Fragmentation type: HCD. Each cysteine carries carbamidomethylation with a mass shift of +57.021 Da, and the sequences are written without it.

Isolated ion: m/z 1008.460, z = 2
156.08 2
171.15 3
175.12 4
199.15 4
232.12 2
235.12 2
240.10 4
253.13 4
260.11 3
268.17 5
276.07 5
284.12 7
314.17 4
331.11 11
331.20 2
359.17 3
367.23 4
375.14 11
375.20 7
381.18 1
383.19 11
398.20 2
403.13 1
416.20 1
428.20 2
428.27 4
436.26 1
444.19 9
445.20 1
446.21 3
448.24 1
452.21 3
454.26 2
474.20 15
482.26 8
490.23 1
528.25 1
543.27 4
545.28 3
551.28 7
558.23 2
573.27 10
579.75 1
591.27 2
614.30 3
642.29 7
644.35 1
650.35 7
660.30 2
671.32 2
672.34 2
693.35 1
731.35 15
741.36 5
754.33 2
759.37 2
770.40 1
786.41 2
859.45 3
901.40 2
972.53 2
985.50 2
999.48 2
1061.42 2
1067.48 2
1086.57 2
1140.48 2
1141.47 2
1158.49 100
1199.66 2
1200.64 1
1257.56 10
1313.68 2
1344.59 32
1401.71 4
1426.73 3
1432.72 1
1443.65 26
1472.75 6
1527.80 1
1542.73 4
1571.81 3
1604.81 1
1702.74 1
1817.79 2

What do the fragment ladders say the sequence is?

With a charge of 2+, the precursor at m/z 1008.460 amounts to 2014.905 Da as a neutral molecule.

y series | from C-terminus | start H2O + H+ (19.018):
y 375.20: +356.18 = unidentified residues
y 591.27: +216.07 = a gap that could be D + T, or E + S
y 754.33: +163.06 = Y
y 901.40: +147.07 = F
y 1061.42: +160.02 = C(+57.02)
y 1158.49: +97.07 = P
y 1257.56: +99.07 = V
y 1344.59: +87.03 = S
y 1443.65: +99.06 = V
y 1542.73: +99.08 = V
y 1817.79: +275.06 = a gap that could be C(+57.02) + D
Gap from the last y ion to MH+: 198.12 = tentatively V + V

The b-ion series, read from the N-terminus, with a start of 1.007 (one proton):
b 314.17: +313.16 = unidentified residues
b 474.20: +160.03 = C(+57.02)
b 573.27: +99.07 = V
b 672.34: +99.07 = V
b 759.37: +87.03 = S

The complement of y 1817.79 lies 115.04 from b 314.17: D

Sequence with mass gaps: [gap 198.12]DCVVSVPCFY[gap 216.07][gap 356.18].

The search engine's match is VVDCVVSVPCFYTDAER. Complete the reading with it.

VV accounts for the 198.12 gap (calc. 198.137).
TD accounts for the 216.07 gap (calc. 216.075).
AER accounts for the 356.18 gap (calc. 356.181).
The whole peptide comes to 2014.913 Da, against 2014.905 measured.

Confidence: 99%
Assignments: y3 = 375.20 | y5 = 591.27 | y6 = 754.33 | y7 = 901.40 | y8 = 1061.42 | y9 = 1158.49 | y9++ = 579.75 | y10 = 1257.56 | y11 = 1344.59 | y12 = 1443.65 | y13 = 1542.73 | y14 = 1702.74 | y15 = 1817.79 | b3 = 314.17 | b4 = 474.20 | b5 = 573.27 | b6 = 672.34 | b7 = 759.37 | y9-H2O = 1140.48 | y9-NH3 = 1141.47 | b7-H2O = 741.36 | a4 = 446.21 | a5 = 545.28 | a6 = 644.35 | int CVV = 359.17 | int SVPC = 444.19